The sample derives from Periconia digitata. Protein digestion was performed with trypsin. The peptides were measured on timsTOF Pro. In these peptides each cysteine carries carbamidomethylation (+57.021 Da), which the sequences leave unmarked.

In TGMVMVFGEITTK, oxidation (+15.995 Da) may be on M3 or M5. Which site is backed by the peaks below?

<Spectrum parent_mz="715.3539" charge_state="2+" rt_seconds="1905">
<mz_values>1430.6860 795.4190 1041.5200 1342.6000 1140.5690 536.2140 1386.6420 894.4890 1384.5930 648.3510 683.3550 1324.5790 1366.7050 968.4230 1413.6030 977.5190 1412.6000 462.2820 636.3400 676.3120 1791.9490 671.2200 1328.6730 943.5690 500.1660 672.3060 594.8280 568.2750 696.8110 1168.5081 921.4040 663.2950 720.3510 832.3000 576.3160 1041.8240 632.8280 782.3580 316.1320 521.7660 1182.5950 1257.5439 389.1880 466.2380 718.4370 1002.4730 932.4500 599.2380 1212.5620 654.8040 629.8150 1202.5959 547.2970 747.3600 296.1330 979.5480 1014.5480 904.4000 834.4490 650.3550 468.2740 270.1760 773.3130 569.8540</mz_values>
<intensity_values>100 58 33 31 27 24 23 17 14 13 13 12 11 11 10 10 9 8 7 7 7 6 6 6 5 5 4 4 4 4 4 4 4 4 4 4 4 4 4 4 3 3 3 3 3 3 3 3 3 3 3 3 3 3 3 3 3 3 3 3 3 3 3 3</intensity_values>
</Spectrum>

Looking at b4 at 389.1880 and y9 at 1041.5200, the match is with M5, not with M3. Site: M5. Peptide: TGMVM(ox)VFGEITTK.

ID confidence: very strong
Peaks accounted for:
  648.3510 y6
  795.4190 y7
  894.4890 y8
  1041.5200 y9
  1328.6730 y12
  389.1880 b4
  536.2140 b5
  782.3580 b7
  968.4230 b9
  977.5190 y9-CH4SO
  683.3550 prec-CH4SO++